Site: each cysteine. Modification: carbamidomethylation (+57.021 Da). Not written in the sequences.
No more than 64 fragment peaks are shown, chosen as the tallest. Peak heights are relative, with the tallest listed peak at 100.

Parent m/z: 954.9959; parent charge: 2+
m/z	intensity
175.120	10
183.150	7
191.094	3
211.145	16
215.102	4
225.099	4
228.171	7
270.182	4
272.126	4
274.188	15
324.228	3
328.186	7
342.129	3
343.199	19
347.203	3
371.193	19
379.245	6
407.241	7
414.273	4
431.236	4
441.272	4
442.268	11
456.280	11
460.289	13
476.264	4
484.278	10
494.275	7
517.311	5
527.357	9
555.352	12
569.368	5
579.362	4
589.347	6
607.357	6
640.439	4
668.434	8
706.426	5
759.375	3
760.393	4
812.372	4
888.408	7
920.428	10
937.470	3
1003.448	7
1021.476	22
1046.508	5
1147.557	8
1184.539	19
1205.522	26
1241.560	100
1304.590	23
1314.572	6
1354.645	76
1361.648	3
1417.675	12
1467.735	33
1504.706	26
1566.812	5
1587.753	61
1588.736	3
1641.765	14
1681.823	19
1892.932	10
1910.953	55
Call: VKDVILGYTCANDITAR
Probability correct: 99%
Modifications: only the fixed ones; Chemical formula: C82H137N23O27S; Monoisotopic mass: 1907.9775 Da; Precursor mass error: -0.1 ppm; Explained intensity: 51%; Neutral mass: 1907.977 Da
Matched peaks: y1+ = 175.120 | b2-NH3+ = 211.145 | internal DV = 215.102 | b2+ = 228.171 | internal DVI = 328.186 | b3+ = 343.199 | y3+ = 347.203 | a4+ = 414.273 | internal DVIL = 441.272 | b4+ = 442.268 | internal KDVI = 456.280 | y4+ = 460.289 | a5+ = 527.357 | b5+ = 555.352 | a6+ = 640.439 | b6+ = 668.434 | y7+ = 760.393 | y8+ = 920.428 | y9+ = 1021.476 | y10+ = 1184.539 | y11+ = 1241.560 | y12+ = 1354.645 | y13+ = 1467.735 | y14+ = 1566.812 | y15+ = 1681.823

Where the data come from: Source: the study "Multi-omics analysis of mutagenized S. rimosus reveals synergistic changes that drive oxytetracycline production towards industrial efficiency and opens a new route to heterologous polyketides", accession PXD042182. Sample organism: Streptomyces rimosus subsp. rimosus. The sample: material: cells. Proteins were cut into peptides with trypsin. The spectra were recorded on Q Exactive HF. Fragment peaks have been charge-reduced to 1+ wherever their charge could be determined.